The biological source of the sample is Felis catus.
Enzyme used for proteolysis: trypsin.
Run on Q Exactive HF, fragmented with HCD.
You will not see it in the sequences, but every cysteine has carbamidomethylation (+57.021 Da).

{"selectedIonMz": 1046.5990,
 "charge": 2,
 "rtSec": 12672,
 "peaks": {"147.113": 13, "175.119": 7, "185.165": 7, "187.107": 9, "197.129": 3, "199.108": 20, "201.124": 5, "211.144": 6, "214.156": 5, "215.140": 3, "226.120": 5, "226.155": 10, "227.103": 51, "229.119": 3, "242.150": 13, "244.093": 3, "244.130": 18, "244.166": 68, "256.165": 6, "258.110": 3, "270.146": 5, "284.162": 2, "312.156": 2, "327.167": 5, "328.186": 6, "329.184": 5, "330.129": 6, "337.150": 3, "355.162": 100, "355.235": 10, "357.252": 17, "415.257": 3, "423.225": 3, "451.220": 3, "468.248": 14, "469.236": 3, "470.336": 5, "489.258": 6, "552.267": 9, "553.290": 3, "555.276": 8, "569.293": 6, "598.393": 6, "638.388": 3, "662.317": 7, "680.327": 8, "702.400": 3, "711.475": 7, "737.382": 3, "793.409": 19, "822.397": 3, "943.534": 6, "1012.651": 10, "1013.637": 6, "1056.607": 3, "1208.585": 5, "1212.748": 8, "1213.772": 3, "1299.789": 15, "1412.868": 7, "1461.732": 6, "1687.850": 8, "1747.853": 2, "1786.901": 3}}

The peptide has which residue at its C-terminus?
K, lysine.

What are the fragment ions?
y1 147.11
y2 244.17
y3 357.25
y4 470.34
y5 598.39
y6 711.48
y9 1012.65
y11 1212.75
y12 1299.79
y13 1412.87
b4 423.23
b5 552.27
b6 680.33
b7 793.41
y2-18 226.16
b6-18 662.32
a2 197.13
int QLS 329.18
int PEQ-18 337.15
int PEQ 355.16
int LLQ 355.24
int LSTL 415.26
int PEQL 468.25
int PEQLS 555.28

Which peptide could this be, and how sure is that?
#1 [Gln->pyro-Glu]-QLTPEQLSSLSTLLQLLPK	99%

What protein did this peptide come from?
Protein tyrosine phosphatase receptor type N (PTPRN, A0ABI7ZVX2), residues 352 to 370.

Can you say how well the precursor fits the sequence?
We calculate m/z 1046.5986, so the error is +0.3 ppm.

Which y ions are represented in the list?
y1, y2, y3, y4, y5, y6, y9, y11, y12 and y13.